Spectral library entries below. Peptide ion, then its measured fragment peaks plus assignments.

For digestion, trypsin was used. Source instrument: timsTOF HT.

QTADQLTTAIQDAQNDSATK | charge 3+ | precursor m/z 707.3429
319.196(0.07) = y3, 329.163(0.07), 406.226(0.09) = y4, 513.271(0.07), 521.260(0.17) = y5, 526.230(0.06) = b5-H2O, 527.211(0.10) = b5-NH3, 529.268(0.06), 530.245(0.06) = y10-H2O(2+), 539.245(0.39) = y10(2+),
544.232(0.05) = b5, 544.243(0.12), 577.263(0.05), 587.269(0.08) = y11-NH3(2+), 595.785(0.13) = y11(2+), 631.309(0.12) = y12(2+), 635.306(0.34) = y6, 639.312(0.10) = b6-H2O, 640.299(0.06) = b6-NH3, 657.317(0.22) = b6,
702.006(0.08), 713.340(0.06), 713.344(0.11), 740.365(0.14) = b7-H2O, 743.384(0.06), 746.327(0.09) = y7-NH3, 758.364(0.27) = b7, 763.352(0.31) = y7, 764.369(0.12), 805.381(0.30),
817.373(0.11) = y8-NH3, 823.388(0.06), 823.399(0.44), 834.396(0.56) = y8, 841.406(0.58) = b8-H2O, 843.413(0.07), 859.399(0.06), 859.417(0.16) = b8, 872.935(0.06), 894.432(0.09),
895.418(0.06), 912.439(0.97) = b9-H2O, 912.453(0.10), 930.454(0.78) = b9, 949.423(1.00) = y9, 1025.528(0.14) = b10-H2O, 1041.453(0.06), 1042.438(0.10), 1043.538(0.60) = b10, 1059.470(0.21) = y10-H2O,
1077.480(0.71) = y10, 1155.536(0.07), 1190.547(0.07), 1190.567(0.29) = y11, 1261.615(0.05) = y12, 1286.631(0.08) = b12, 1362.646(0.06) = y13, 1463.707(0.18) = y14, 1842.916(0.21), 1972.944(0.07),
2065.956(0.13), 2065.966(0.11), 2083.978(0.18), 2119.012(0.13)
How sure: 99%

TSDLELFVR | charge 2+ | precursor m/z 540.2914
304.115(0.37) = b3, 385.253(0.41), 421.256(0.27) = y3, 457.225(0.23), 474.791(0.23), 500.257(0.19), 508.283(0.60), 534.338(0.62) = y4, 570.297(0.23), 645.373(0.30) = y5-H2O,
645.420(0.37), 662.360(0.18), 663.382(0.26) = y5, 663.394(0.29), 664.390(0.34), 683.386(1.00), 776.467(0.84) = y6, 782.452(0.42), 783.462(0.44), 808.479(0.29),
853.490(1.00), 891.488(0.30) = y7, 891.503(0.34), 892.501(0.47), 977.554(0.22)
How sure: 99%

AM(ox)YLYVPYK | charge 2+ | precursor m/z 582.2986
382.141(0.11) = b3, 385.200(0.11), 407.229(0.79) = y3, 448.889(0.11), 506.305(0.11) = y4, 537.906(0.23), 550.298(0.56), 557.252(0.11), 568.811(0.13), 573.738(0.11),
577.237(0.11), 648.339(0.18), 658.286(0.11) = b5, 669.361(0.16) = y5, 670.365(0.28), 693.360(0.24) = b6-CH4SO, 766.846(0.14), 782.443(0.51) = y6, 815.870(0.15), 820.381(0.14),
868.380(0.14), 945.503(1.00) = y7, 945.515(0.23), 949.445(0.14), 1162.544(0.39), 1163.575(0.28) = prec
How sure: 99%